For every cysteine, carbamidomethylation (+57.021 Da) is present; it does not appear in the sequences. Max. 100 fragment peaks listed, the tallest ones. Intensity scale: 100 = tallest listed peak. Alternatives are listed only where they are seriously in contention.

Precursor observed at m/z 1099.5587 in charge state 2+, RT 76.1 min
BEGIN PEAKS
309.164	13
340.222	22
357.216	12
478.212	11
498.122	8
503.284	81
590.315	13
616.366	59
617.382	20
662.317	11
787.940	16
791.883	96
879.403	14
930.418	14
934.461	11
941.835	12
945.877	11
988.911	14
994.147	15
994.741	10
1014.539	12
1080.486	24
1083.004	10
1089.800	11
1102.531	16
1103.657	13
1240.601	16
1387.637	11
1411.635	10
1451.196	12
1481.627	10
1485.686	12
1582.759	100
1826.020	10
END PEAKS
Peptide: [Delta:H(2)C(2)]-SILYIPGMGPLNNEDVTNPK
Chance of being right: 40%
Competing matches: none found
Measured neutral mass: 2197.103 Da
Identified fragments:
y11: 1240.601
y14: 1485.686
y15: 1582.759
y15(2+): 791.883
b3: 340.222
b4: 503.284
b5: 616.366
y13-NH3: 1411.635

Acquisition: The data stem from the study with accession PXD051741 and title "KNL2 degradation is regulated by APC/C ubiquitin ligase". The sample was prepared from Arabidopsis thaliana. Conditions of this sample: extract: IgG bead affinity purification, in-gel tryptic digest. Proteolytic enzyme: trypsin. The instrument used was maXis.